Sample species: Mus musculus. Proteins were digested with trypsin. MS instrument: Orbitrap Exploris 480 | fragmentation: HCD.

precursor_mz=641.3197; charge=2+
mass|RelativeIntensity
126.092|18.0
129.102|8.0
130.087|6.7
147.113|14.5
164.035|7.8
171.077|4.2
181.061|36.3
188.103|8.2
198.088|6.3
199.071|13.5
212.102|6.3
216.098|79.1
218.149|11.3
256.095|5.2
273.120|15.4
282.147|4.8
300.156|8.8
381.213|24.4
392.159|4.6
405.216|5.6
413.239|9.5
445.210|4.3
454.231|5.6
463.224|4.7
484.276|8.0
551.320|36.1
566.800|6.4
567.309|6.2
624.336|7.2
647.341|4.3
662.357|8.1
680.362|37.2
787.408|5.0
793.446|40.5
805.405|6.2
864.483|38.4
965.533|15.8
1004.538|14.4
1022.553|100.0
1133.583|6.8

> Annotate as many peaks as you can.
147.113 -> y1 +K, 218.149 -> y2 +A, 381.213 -> y3 +Y, 216.098 -> b2 +SQ, 273.120 -> b3 +G, 129.102 -> y1-H2O, 130.087 -> y1-NH3, 198.088 -> b2-H2O, 199.071 -> b2-NH3, 256.095 -> b3-NH3, 188.103 -> a2

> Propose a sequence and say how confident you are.
SQGTALEK(+86.00)YAK 0.99

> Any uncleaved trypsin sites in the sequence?
It has none.

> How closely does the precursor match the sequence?
Calc. m/z 641.3197, error 0.0 ppm.

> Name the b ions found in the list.
b2 and b3.